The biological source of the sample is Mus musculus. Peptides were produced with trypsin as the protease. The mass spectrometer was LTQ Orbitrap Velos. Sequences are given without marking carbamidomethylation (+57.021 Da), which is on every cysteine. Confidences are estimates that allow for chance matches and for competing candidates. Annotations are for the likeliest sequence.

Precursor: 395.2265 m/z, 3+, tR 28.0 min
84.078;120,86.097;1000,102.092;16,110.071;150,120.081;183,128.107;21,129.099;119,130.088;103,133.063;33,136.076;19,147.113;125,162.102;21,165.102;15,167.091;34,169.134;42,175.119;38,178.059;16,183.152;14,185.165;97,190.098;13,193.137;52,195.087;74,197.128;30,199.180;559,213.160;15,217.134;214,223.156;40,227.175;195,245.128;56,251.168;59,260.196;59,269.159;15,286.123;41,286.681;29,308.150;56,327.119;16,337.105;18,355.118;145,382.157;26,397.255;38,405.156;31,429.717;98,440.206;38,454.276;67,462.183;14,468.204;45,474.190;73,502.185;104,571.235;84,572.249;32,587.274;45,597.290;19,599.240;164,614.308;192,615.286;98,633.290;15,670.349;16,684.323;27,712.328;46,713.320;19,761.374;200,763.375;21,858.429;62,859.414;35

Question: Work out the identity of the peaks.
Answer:
147.113,y1
260.196,y2
397.255,y3
454.276,y4
614.308,y5
761.374,y6
858.429,y7
429.717,y7²⁺
227.175,b2
130.088,y1-NH3
199.180,a2
167.091,internal GH-CO
169.134,internal VP-CO
185.165,internal IV-CO
195.087,internal GH
197.128,internal VP
213.160,internal IV
217.134,internal PF-CO
245.128,internal PF
355.118,internal CGH
405.156,internal PFC
462.183,internal PFCG
468.204,internal CGHI
502.185,internal FCGH
599.240,internal PFCGH
712.328,internal PFCGHI
86.097,Imm-L/I
110.071,Imm-H
120.081,Imm-F

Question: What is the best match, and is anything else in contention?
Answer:
1. LIVPFCGHIK | secure

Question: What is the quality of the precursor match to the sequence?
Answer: The m/z should be 395.2267 in theory, so the error is -0.6 ppm.

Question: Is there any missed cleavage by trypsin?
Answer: Count: 0.

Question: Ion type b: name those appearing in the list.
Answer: b2.

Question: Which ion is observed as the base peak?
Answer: m/z 86.097 corresponds to Imm-L/I, i.e. the immonium ion of leucine or isoleucine.